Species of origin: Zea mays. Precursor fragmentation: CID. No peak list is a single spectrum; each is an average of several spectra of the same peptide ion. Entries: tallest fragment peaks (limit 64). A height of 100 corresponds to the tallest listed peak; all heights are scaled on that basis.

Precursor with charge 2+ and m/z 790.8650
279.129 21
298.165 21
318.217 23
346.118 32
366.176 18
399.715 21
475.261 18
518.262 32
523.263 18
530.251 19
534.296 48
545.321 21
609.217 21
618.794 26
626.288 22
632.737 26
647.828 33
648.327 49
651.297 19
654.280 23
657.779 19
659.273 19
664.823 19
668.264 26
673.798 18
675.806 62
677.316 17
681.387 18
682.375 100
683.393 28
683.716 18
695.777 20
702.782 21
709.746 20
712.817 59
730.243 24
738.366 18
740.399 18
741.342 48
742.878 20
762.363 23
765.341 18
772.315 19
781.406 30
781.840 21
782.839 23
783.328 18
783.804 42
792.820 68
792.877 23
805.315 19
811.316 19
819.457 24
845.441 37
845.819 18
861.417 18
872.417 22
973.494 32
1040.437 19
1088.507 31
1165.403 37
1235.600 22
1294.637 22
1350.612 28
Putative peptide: TEDFDQYHEVAVK, probability 99%
Mods: none | Molecular formula: C70H101N17O25 | Calculated monoisotopic mass: 1579.7155 Da | Explained intensity: 29% | Bond coverage: 10 of 12
Identified fragments: 346.118: b3; 366.176: internal-HEV; 545.321: y5; 632.737: b10(2+); 659.273: b11-H2O(2+); 668.264: b11(2+); 675.806: y11(2+); 682.375: y6; 781.840: precursor-H2O(2+); 845.441: y7; 973.494: y8; 1088.507: y9; 1165.403: b9; 1235.600: y10; 1350.612: y11